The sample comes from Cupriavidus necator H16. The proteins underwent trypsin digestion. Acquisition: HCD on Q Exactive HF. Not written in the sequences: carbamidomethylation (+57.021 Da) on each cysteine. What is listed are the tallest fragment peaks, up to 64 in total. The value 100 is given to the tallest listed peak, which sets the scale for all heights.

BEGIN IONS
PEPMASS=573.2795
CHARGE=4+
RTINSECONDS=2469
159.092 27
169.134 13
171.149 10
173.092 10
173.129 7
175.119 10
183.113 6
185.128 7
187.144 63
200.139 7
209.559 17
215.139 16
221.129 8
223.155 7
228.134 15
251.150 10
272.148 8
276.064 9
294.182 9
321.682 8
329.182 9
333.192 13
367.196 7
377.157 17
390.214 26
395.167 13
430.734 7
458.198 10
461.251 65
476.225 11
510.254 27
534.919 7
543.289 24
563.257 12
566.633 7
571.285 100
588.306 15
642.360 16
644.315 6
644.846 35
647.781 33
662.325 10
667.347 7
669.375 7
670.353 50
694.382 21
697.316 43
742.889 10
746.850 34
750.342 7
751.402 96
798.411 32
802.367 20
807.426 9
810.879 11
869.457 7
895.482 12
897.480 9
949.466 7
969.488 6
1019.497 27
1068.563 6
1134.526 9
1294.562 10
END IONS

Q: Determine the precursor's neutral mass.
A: First m/z − 1.00728, then × 4: 2289.089 Da.

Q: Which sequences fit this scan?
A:
1. DREGLVQVVCDPDRPEMFK: 99%

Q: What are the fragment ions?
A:
y2+: 294.182
b4+: 458.198
y8++: 510.254
a5+: 543.289
b5+: 571.285
a6+: 642.360
y10++: 647.781
b6+: 670.353
y11++: 697.316
y12++: 746.850
b7+: 798.411
y13-NH3++: 802.367
y6+: 807.426
y13++: 810.879
b8+: 897.480
y8+: 1019.497
y9+: 1134.526
y10+: 1294.562

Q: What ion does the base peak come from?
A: The m/z 571.285 peak is b5+, meaning the first 5 residues (DREGL), charge 1+.

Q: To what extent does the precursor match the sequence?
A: Error in ppm: +0.3 (calculated m/z 573.2793).

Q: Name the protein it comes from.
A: Aspartate--tRNA(Asp/Asn) ligase (aspS, Q0KEG8), residues 43 to 61.

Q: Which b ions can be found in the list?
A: b4, b5, b6, b7 and b8.